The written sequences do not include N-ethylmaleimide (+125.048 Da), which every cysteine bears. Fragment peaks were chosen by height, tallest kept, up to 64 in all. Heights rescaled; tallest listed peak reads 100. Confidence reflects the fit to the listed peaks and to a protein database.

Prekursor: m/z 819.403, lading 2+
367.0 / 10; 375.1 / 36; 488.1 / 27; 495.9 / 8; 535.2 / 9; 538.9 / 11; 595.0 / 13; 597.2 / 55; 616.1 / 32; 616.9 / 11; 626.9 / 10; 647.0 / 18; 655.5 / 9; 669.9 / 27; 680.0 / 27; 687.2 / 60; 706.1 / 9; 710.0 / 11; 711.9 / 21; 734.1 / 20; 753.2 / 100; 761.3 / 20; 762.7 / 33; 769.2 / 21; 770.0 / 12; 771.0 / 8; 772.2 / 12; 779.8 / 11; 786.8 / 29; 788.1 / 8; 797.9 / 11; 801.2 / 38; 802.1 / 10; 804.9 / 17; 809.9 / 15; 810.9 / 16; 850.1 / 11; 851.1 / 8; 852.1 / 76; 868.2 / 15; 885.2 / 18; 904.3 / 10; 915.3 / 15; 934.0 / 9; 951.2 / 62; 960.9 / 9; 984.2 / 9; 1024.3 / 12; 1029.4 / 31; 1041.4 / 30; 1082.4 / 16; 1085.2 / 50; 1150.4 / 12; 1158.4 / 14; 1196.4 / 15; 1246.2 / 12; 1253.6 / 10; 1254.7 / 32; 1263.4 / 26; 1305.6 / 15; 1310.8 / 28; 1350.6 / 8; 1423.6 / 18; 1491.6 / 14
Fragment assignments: 375.1 = y3 +SLR | 488.1 = y4 +I | 616.1 = y5 +Q | 687.2 = y6 +A | 915.3 = y8 +VE | 1029.4 = y9 +N | 1158.4 = y10 +E | 1305.6 = y11 +F | 951.2 = b8 | 1150.4 = b10 +AQ | 1263.4 = b11 +I | 706.1 = b6-17
Suggested sequence: SMNFENVEAQISLR, confident
Modifications: none
Molecular formula: C69H112N20O24S
Share of listed intensity explained: 25%
Order taken from the database: S1-N3, V7-E8, S12-R14

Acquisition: For digestion, trypsin was used. The fragmentation method was CID, and the measurements were made on Orbitrap Fusion Lumos. Fragment masses are of low resolution, good to about 0.5 m/z.